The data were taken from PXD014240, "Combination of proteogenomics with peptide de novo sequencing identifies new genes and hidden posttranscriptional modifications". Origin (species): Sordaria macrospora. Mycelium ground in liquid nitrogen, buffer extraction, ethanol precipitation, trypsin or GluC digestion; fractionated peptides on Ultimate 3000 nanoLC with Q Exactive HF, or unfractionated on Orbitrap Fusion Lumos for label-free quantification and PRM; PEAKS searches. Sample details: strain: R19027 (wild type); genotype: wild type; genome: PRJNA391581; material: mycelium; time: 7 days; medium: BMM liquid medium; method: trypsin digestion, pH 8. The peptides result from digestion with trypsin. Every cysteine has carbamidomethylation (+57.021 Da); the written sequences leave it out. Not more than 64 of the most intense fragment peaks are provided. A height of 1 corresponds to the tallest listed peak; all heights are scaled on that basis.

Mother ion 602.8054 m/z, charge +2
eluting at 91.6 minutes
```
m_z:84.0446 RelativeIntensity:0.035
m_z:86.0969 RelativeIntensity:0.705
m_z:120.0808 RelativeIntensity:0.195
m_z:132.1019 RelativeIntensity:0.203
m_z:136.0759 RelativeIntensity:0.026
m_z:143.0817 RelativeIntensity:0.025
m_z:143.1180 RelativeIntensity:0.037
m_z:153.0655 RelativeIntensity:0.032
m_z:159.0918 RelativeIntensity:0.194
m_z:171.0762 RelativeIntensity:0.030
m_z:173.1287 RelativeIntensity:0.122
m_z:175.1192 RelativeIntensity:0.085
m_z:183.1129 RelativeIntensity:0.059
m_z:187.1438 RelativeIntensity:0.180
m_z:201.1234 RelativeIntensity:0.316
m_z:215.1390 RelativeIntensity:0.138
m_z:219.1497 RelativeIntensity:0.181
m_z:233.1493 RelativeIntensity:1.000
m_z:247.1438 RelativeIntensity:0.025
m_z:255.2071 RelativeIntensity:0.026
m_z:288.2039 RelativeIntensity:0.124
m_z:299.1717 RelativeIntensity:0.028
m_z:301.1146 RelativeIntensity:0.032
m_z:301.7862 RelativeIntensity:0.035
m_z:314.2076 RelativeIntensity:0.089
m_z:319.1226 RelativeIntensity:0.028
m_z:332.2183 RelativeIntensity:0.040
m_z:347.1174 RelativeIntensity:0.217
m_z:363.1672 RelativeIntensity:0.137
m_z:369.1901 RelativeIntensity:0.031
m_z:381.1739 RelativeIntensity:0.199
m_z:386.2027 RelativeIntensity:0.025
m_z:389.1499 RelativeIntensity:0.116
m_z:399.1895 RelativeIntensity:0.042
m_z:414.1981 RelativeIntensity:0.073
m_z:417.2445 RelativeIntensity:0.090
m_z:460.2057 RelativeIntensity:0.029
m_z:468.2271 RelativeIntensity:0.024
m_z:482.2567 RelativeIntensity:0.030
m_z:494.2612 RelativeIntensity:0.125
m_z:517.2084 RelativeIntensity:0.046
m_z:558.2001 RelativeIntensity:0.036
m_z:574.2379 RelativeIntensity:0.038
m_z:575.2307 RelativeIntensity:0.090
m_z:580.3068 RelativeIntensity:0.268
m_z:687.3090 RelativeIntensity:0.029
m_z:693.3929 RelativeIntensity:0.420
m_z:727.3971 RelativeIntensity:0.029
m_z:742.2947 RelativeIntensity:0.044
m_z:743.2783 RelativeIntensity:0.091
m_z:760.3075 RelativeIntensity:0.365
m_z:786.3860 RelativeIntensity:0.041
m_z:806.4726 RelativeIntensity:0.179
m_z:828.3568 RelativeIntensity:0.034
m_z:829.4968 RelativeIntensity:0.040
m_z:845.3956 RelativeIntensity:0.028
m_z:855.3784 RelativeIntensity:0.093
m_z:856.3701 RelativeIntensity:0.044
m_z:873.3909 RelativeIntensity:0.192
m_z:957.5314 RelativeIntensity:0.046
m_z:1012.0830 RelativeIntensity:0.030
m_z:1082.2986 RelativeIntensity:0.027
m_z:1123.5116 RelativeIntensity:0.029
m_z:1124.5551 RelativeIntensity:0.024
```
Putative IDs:
1. WCLDQGIVTL (confidence 0.99)
Molecular formula: C54H85N13O16S
Termini: one end was not made by the enzyme
Stretches of unproven order: W1-C2, Q5-G6
Marked peaks: 132.1019 [y1]; 233.1493 [y2]; 332.2183 [y3]; 347.1174 [b2]; 460.2057 [b3]; 575.2307 [b4]; 760.3075 [b6]; 873.3909 [b7]; 215.1390 [y2-H2O]; 314.2076 [y3-H2O]; 727.3971 [y7-H2O]; 742.2947 [b6-H2O]; 743.2783 [b6-NH3]; 855.3784 [b7-H2O]; 856.3701 [b7-NH3]; 319.1226 [a2]; 845.3956 [a7]; 173.1287 [int(VT-CO)]; 183.1129 [int(VT-H2O)]; 201.1234 [int(VT)]; 299.1717 [int(QGI)]; 301.1146 [int(DQG)]; 389.1499 [int(CLD)]; 414.1981 [int(LDQG)]; 517.2084 [int(CLDQ)]; 84.0446 [Q-NH3 immonium]; 86.0969 [L/I immonium]; 159.0918 [W immonium]